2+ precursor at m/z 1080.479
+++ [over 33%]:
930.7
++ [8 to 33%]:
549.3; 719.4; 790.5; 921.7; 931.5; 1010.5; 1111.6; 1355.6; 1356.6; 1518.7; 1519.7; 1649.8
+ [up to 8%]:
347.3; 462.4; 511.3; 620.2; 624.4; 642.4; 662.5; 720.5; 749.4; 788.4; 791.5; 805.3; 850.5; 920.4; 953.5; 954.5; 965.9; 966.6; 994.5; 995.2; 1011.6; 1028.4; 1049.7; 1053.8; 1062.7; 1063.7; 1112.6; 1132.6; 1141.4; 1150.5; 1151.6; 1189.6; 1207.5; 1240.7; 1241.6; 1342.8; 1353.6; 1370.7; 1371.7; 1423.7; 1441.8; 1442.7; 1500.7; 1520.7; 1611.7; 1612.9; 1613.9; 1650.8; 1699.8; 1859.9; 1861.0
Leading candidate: (+57.02)-DGAPLMYDETGYAGLSDTAR - 70%; alternatively D(+57.02)GAPLMYDETGYAGLSDTAR - 15%
Same sequence; the site is what is uncertain.
Protein's organism: Mycobacterium tuberculosis; Precursor neutral mass: 2158.943 Da
Matched peaks for the leading candidate: 347.3 is y_3+, 462.4 is y_4+, 549.3 is y_5+, 662.5 is y_6+, 719.4 is y_7+, 790.5 is y_8+, 953.5 is y_9+, 1010.5 is y_10+, 1111.6 is y_11+, 1240.7 is y_12+, 1355.6 is y_13+, 1518.7 is y_14+, 1649.8 is y_15+, 1859.9 is y_17+, 930.7 is y_17++, 511.3 is b_5+, 642.4 is b_6+, 805.3 is b_7+, 920.4 is b_8+, 1150.5 is b_10+, 1207.5 is b_11+, 1370.7 is b_12+, 1441.8 is b_13+, 1611.7 is b_15+, 1500.7 is y_14-H2O+, 921.7 is y_17-H2O++, 624.4 is b_6-H2O+, 788.4 is b_7-NH3+, 1132.6 is b_10-H2O+, 1189.6 is b_11-H2O+, 1353.6 is b_12-NH3+, 1423.7 is b_13-H2O+, 720.5 is y_7+ M+1, 791.5 is y_8+ M+1, 954.5 is y_9+ M+1, 1011.6 is y_10+ M+1, 1112.6 is y_11+ M+1, 1151.6 is b_10+ M+1, 1241.6 is y_12+ M+1, 1356.6 is y_13+ M+1, 1371.7 is b_12+ M+1, 1442.7 is b_13+ M+1, 1519.7 is y_14+ M+1, 1650.8 is y_15+ M+1, 1861.0 is y_17+ M+1

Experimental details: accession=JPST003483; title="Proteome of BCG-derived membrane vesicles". The analysed material came from Mycobacterium tuberculosis variant bovis BCG. The proteomes of membrane vesicles (extracellular vesicles) from Mycobacterium bovis BCG were compared between two culture conditions: static culture in Sauton's medium, used for vaccine production, and planktonic culture in Mueller-Hinton II broth. Two samples came from each condition. Sample conditions: strain: BCG; material: membrane vesicles; extract: SDS-PAGE in-gel tryptic digest. Cleaved with trypsin. Instrument: LTQ Orbitrap Velos Pro. Expect fragment mass errors of up to 0.5 m/z.